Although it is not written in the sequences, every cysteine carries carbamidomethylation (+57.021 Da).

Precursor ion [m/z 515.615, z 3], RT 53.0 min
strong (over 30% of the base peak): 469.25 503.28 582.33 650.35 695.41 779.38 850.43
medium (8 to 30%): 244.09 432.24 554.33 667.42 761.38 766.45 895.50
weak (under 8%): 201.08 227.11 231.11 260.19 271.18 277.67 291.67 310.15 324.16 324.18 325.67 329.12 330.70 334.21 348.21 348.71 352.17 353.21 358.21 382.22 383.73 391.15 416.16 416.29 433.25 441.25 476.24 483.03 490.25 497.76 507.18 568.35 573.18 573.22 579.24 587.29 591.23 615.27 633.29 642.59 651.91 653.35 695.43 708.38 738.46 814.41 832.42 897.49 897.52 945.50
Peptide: SRPQLLAEFAGDIK (99%)
Elemental formula: C69H113N19O21 | Matched intensity: 79%
Ion assignments:
b2-NH3 227.11
internal AGD 244.09
y2 260.19
b5++ 291.67
b3-NH3 324.16
y6++ 325.67
b6++ 348.21
b7++ 383.73
y4 432.24
a4 441.25
b4 469.25
y5 503.28
a5 554.33
b5 582.33
y6 650.35
a6 667.42
b6 695.41
a7 738.46
y7-H2O 761.38
b7 766.45
y7 779.38
y8-H2O 832.42
y8 850.43
b8 895.50
y9-H2O 945.50

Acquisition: Enzymatic digestion was performed using trypsin.